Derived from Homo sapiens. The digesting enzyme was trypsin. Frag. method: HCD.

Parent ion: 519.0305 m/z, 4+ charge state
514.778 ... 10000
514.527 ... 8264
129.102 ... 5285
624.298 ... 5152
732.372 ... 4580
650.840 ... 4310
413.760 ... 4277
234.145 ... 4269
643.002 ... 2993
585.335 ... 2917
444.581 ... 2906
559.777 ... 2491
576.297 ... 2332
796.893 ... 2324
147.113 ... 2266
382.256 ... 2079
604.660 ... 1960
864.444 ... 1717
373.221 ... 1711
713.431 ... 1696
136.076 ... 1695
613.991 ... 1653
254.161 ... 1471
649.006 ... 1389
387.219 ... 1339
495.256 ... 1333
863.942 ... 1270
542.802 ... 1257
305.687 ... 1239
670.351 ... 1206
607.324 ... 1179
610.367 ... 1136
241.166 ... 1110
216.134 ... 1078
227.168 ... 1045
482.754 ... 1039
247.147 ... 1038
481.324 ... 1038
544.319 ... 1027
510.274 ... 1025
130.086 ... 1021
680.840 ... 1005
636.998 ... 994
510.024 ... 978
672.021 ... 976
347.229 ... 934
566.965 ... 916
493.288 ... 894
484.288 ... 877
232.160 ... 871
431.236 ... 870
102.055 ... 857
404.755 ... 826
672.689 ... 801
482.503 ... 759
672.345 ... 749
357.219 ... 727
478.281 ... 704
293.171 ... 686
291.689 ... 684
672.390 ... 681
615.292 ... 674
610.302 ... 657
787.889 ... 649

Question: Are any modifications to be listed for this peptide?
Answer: No, none to report.

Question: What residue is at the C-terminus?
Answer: K, lysine.

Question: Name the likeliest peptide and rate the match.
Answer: RPKVEYSEEELKTHISK, almost certain, 99%

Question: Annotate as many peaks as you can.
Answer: [(102.055, "imm E"), (129.102, "y1-H2O"), (130.086, "y1-NH3"), (136.076, "imm Y"), (147.113, "y1"), (216.134, "y2-H2O"), (232.160, "b4-H2O²⁺"), (234.145, "y2"), (241.166, "b4²⁺"), (254.161, "b2"), (293.171, "y5²⁺"), (305.687, "b5²⁺"), (347.229, "y3"), (357.219, "y6²⁺"), (382.256, "b3"), (387.219, "b6²⁺"), (404.755, "y7-H2O²⁺"), (413.760, "y7²⁺"), (478.281, "y8²⁺"), (481.324, "b4"), (484.288, "y4"), (495.256, "b8²⁺"), (514.527, "prec-H2O⁴⁺"), (514.778, "prec-NH3⁴⁺"), (542.802, "y9²⁺"), (559.777, "b9²⁺"), (576.297, "b14³⁺"), (585.335, "y5"), (607.324, "y10²⁺"), (610.367, "b5"), (613.991, "b15³⁺"), (615.292, "b10-H2O²⁺"), (624.298, "b10²⁺"), (643.002, "b16³⁺"), (650.840, "y11²⁺"), (680.840, "b11²⁺"), (713.431, "y6"), (732.372, "y12²⁺"), (787.889, "y13-H2O²⁺"), (796.893, "y13²⁺"), (863.942, "b14²⁺"), (864.444, "b14²⁺ 13C")]

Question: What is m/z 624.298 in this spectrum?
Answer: Ion: b10²⁺. m/z: 624.298. Corresponds to the first 10 residues (RPKVEYSEEE), charge 2+.

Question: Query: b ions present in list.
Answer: b2, b3, b4, b5, b6, b8, b9, b10, b11, b14, b15 and b16.